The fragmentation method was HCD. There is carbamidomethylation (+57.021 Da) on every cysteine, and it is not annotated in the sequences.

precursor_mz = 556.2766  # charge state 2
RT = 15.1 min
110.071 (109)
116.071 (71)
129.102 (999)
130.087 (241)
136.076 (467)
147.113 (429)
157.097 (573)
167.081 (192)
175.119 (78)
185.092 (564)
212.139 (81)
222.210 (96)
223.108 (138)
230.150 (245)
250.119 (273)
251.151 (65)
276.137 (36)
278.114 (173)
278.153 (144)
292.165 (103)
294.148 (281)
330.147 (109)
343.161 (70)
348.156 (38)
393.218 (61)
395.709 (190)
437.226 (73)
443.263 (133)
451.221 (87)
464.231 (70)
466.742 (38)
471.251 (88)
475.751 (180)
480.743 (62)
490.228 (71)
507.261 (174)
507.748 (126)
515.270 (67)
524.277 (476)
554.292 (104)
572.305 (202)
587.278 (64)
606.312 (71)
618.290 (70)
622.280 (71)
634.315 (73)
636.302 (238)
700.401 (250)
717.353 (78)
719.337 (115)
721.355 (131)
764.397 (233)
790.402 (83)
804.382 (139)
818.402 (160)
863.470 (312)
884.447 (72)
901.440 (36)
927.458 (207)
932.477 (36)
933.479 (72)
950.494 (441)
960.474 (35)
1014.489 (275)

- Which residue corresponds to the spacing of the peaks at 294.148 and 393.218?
  The gap comes to 99.070. The residue that fits is valine (V), residue mass 99.068.

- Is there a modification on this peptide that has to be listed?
  Yes; oxidation on M8.

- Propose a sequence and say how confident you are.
  #1 PSYKENVM[Oxidation]K | secure, 99%

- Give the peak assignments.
  147.113 = y1 +K, 294.148 = y2 +M[Oxidation], 393.218 = y3 +V, 507.261 = y4 +N, 636.302 = y5 +E, 764.397 = y6 +K, 927.458 = y7 +Y, 464.231 = y7++, 1014.489 = y8 +S, 507.748 = y8++, 185.092 = b2 +PS, 348.156 = b3 +Y, 719.337 = b6 +KEN, 818.402 = b7 +V, 129.102 = y1-H2O, 130.087 = y1-NH3, 230.150 = y2-CH4SO, 276.137 = y2-H2O, 443.263 = y4-CH4SO, 490.228 = y4-NH3, 572.305 = y5-CH4SO, 618.290 = y5-H2O, 700.401 = y6-CH4SO, 950.494 = y8-CH4SO, 475.751 = y8-CH4SO++, 167.081 = b2-H2O, 330.147 = b3-H2O, 587.278 = b5-H2O, 901.440 = b8-CH4SO, 157.097 = a2, 524.277 = prec-CH4SO++, 292.165 = int YK, 343.161 = int ENV, 136.076 = Imm-Y

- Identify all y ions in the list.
  y1, y2, y3, y4, y5, y6, y7 and y8.

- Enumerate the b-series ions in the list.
  b2, b3, b6 and b7.